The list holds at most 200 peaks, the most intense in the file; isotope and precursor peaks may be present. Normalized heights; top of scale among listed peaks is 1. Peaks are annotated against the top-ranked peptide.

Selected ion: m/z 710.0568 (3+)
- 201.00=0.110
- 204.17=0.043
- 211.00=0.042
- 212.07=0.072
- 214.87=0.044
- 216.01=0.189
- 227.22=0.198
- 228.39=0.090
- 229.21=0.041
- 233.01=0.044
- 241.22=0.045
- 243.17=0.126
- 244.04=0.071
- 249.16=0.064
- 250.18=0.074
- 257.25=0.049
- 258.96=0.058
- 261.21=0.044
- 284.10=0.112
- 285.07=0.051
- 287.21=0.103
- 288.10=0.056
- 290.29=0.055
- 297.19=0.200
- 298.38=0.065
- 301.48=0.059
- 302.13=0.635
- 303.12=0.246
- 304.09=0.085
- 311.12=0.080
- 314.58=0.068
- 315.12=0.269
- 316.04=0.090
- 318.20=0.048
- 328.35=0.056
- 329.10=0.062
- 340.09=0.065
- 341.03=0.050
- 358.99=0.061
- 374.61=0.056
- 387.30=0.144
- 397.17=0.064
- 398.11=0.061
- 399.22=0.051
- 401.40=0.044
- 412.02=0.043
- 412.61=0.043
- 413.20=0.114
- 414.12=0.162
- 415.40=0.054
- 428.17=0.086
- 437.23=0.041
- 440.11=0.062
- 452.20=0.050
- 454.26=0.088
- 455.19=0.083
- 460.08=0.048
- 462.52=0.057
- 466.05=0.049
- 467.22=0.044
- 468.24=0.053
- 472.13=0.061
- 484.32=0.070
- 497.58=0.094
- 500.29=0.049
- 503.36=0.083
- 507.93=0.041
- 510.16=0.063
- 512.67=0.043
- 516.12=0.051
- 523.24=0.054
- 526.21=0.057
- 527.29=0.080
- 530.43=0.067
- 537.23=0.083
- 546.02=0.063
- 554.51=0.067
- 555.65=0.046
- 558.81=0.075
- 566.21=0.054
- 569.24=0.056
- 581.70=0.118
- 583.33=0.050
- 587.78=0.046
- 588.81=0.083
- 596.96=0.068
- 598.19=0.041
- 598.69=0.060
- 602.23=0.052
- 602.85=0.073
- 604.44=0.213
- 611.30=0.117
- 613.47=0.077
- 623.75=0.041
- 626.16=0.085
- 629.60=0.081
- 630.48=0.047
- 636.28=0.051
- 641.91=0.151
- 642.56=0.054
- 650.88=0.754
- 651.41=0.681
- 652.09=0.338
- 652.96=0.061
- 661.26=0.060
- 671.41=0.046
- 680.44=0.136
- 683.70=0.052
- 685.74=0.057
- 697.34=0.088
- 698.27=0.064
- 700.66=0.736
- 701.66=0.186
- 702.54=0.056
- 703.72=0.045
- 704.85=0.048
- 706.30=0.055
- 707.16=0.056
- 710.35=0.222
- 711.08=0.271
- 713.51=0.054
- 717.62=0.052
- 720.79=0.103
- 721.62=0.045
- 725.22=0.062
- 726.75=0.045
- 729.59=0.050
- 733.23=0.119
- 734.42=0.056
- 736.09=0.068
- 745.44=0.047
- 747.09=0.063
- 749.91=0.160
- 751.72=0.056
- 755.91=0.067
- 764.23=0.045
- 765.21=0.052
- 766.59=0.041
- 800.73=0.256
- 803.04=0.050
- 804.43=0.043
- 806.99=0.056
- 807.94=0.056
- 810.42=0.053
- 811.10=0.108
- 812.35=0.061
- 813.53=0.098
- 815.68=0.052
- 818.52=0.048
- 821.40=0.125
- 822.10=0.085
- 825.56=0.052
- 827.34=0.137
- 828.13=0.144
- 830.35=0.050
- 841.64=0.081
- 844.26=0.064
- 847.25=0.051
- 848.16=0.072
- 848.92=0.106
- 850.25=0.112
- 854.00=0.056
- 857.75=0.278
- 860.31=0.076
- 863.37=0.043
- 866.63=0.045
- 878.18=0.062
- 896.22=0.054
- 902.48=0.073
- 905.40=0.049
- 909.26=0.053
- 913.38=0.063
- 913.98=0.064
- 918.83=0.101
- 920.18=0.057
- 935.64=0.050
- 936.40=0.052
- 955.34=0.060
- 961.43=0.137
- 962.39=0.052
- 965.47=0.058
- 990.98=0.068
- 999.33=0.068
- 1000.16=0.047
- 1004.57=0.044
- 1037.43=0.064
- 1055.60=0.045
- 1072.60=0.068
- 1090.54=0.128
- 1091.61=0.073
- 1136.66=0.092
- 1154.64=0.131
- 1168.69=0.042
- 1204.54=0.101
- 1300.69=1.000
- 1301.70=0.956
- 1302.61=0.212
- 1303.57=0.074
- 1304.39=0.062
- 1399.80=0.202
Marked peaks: 604.44 = y5, 961.43 = y8 +DLE, 1090.54 = y9 +E, 1300.69 = y11 +PL, 650.88 = y11 2+, 1399.80 = y12 +V, 700.66 = y12 2+, 749.91 = y13 2+ +V, 800.73 = y14 2+ +T, 857.75 = y15 2+ +N, 302.13 = b3 +MGL, 284.10 = b3-H2O, 454.26 = b9-H2O 2+, 641.91 = b12 2+ or y11-H2O 2+, 962.39 = y8 isotope, 1091.61 = y9 isotope, 1301.70 = y11 isotope
Possible peptides:
- MGLINTVVPLEDLEKETVK (prob. 99%)
Formula: C94H162N22O31S
Precursor error: -0.5 ppm
Matched intensity: 29%
Bond coverage: 9 of 18
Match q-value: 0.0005
Measured neutral mass: 2127.149 Da
Order not shown by the fragments: M1-L3, P9-L10, D12-E14, K15-K19

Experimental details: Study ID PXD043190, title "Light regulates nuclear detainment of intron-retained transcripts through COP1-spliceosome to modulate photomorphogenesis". The sample was sourced from Arabidopsis thaliana. Conditions of this sample: genotype: DCS6 overexpression (YFP tag); treatment: immunoprecipitation bait DCS6 (YFP tag). Cleavage enzyme: trypsin. The spectra come from Orbitrap Fusion, and fragmentation was by HCD. The fragment scans are low resolution (about ±0.5 m/z).